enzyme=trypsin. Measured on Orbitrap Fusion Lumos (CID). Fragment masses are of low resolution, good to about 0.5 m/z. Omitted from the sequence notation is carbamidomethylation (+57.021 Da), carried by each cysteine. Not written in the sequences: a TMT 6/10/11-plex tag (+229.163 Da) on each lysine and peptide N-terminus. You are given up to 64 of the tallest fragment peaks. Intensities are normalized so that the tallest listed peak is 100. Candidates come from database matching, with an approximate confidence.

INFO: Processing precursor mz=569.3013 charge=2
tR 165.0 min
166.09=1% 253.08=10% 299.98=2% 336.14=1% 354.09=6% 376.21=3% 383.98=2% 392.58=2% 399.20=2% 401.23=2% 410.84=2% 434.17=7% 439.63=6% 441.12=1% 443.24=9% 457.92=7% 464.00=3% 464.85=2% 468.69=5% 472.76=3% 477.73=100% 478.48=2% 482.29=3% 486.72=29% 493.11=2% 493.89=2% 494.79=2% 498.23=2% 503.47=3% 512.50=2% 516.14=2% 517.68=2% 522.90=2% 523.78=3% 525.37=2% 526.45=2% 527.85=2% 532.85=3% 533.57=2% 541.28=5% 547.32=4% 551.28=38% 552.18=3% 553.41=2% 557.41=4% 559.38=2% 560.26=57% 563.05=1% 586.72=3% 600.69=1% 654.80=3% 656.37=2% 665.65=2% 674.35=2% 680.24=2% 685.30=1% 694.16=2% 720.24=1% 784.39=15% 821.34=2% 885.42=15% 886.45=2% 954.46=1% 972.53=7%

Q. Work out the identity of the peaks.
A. 253.08 (y2 +SF) | 354.09 (y3 +T) | 482.29 (y4 +Q) | 680.24 (y6 +PT) | 656.37 (b4) | 784.39 (b5 +Q) | 885.42 (b6 +T) | 972.53 (b7 +S) | 560.26 (parent-H2O(2+)) | 886.45 (b6 isotope)

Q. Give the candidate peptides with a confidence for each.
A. LDPTQTSF
Match confidence: firm, 98%